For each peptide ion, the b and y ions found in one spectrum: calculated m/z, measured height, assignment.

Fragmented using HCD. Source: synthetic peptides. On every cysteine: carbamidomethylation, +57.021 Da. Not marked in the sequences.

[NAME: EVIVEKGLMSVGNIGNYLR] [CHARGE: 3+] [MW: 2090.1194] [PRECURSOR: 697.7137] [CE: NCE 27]
|Peak m/z|INTENSITY|ion|
|---:|---:|---:|
|175.12|20|y1|
|229.12|29|b2|
|342.20|9|b3|
|565.31|16|y4|
|622.33|100|y5|
|735.41|17|b14^2|
|735.41|17|y6|
|761.41|9|y14^2|
|849.46|24|y7|
|875.47|17|y16^2|
|906.48|60|y8|
|932.01|30|y17^2|
|1086.59|10|b10|
|1092.58|15|y10|

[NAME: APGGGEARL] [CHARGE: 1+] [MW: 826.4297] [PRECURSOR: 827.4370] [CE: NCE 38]
|Peak m/z|INTENSITY|ion|
|---:|---:|---:|
|169.10|39|b2|
|283.14|17|b4|
|288.20|18|y2|
|340.16|25|b5|
|359.24|100|y3|
|469.20|66|b6|
|540.24|27|b7|
|659.35|23|y7|
|696.34|79|b8|
|756.40|13|y8|

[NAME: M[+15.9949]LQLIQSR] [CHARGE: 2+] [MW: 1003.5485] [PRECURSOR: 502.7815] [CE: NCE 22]
|Peak m/z|INTENSITY|ion|
|---:|---:|---:|
|175.12|1|y1|
|261.13|21|b2|
|262.15|7|y2|
|372.72|3|y6^2|
|389.19|19|b3|
|390.21|20|y3|
|429.26|1|y7^2|
|502.27|12|b4|
|503.29|100|y4|
|615.35|6|b5|
|616.38|28|y5|
|743.41|2|b6|
|744.44|37|y6|
|830.44|1|b7|
|857.52|3|y7|

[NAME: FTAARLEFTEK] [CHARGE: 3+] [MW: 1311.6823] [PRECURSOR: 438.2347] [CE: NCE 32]
|Peak m/z|INTENSITY|ion|
|---:|---:|---:|
|147.11|46|y1|
|249.12|12|b2|
|276.16|15|y2|
|330.70|2|b6^2|
|377.20|13|y3|
|395.22|3|b7^2|
|461.75|1|y7^2|
|497.27|16|y8^2|
|524.27|17|y4|
|532.79|100|y9^2|
|547.30|1|b5|
|583.31|96|y10^2|
|653.31|4|y5|
|660.38|5|b6|
|766.40|5|y6|
|789.43|29|b7|
|936.49|6|b8|
|993.54|4|y8|
|1037.54|4|b9|

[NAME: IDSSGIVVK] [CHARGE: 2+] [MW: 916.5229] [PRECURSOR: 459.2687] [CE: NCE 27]
|Peak m/z|INTENSITY|ion|
|---:|---:|---:|
|147.11|7|y1|
|229.12|41|b2|
|246.18|8|y2|
|316.15|3|b3|
|345.25|9|y3|
|402.73|1|y8^2|
|458.33|2|y4|
|460.20|3|b5|
|515.36|15|y5|
|573.29|1|b6|
|602.39|14|y6|
|672.36|1|b7|
|689.42|94|y7|
|771.42|1|b8|
|804.45|100|y8|

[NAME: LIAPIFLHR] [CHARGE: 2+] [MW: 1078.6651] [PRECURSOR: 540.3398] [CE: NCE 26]
|Peak m/z|INTENSITY|ion|
|---:|---:|---:|
|175.12|5|y1|
|227.18|51|b2|
|298.21|21|b3|
|312.18|4|y2|
|343.21|2|y5^2|
|391.74|70|y6^2|
|395.27|1|b4|
|425.26|4|y3|
|427.26|100|y7^2|
|483.80|7|y8^2|
|572.33|15|y4|
|655.42|1|b6|
|685.41|7|y5|
|768.50|1|b7|
|782.47|80|y6|
|853.50|64|y7|
|966.59|3|y8|

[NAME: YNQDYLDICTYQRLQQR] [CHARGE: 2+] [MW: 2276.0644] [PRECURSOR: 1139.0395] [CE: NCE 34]
|Peak m/z|INTENSITY|ion|
|---:|---:|---:|
|175.12|11|y1|
|278.11|5|b2|
|406.17|2|b3|
|431.24|3|y3|
|521.20|8|b4|
|544.32|3|y4|
|626.81|4|y9^2|
|683.36|100|y10^2|
|684.26|2|b5|
|740.87|7|y11^2|
|797.41|3|y12^2|
|878.94|72|y13^2|
|912.37|3|b7|
|936.46|5|y14^2|
|1000.49|3|y15^2|
|1365.71|2|y10|

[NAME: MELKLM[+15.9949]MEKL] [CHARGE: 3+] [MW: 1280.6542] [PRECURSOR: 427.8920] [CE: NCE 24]
|Peak m/z|INTENSITY|ion|
|---:|---:|---:|
|132.10|20|y1|
|260.20|15|y2|
|261.09|23|b2|
|381.70|2|b6^2|
|389.24|10|y3|
|454.75|15|y7^2|
|511.29|100|y8^2|
|520.28|38|y4|
|575.81|93|y9^2|
|667.32|5|y5|
|762.39|8|b6|
|780.40|13|y6|
|908.49|5|y7|
|1022.47|4|b8|